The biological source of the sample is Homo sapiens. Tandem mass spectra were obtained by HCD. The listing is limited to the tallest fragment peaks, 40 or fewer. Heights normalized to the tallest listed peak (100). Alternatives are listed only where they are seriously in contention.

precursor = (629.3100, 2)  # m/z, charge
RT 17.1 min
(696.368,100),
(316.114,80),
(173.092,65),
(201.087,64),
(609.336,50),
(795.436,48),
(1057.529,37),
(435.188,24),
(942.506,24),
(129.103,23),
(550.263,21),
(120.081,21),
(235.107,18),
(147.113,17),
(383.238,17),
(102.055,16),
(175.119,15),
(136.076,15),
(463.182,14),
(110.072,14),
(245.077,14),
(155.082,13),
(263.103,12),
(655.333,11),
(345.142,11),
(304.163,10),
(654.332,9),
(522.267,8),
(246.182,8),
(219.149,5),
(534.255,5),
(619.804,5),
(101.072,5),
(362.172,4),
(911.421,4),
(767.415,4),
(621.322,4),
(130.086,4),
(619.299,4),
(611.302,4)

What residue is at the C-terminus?
Lysine, K.

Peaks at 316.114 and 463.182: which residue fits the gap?
The step is 147.068; phenylalanine (F) has residue mass 147.068 and matches it.

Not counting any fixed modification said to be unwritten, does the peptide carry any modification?
No modification to report.

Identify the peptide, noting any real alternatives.
AEDFVSPEHVK 0.99

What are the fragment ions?
147.113 (y1); 246.182 (y2); 383.238 (y3); 609.336 (y5); 696.368 (y6); 795.436 (y7); 942.506 (y8); 1057.529 (y9); 201.087 (b2); 316.114 (b3); 463.182 (b4); 129.103 (y1-H2O); 130.086 (y1-NH3); 173.092 (a2); 435.188 (a4); 235.107 (DF-CO internal); 245.077 (ED internal); 263.103 (DF internal); 362.172 (DFV internal); 102.055 (immonium E); 110.072 (immonium H); 120.081 (immonium F)

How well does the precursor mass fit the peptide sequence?
The m/z should be 629.3091 in theory, so the error is +1.4 ppm.

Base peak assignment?
It is y6 at m/z 696.368: the last 6 residues (SPEHVK), charge 1+.

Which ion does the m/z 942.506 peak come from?
m/z 942.506 is assigned as y8, that is, the last 8 residues (FVSPEHVK), charge 1+.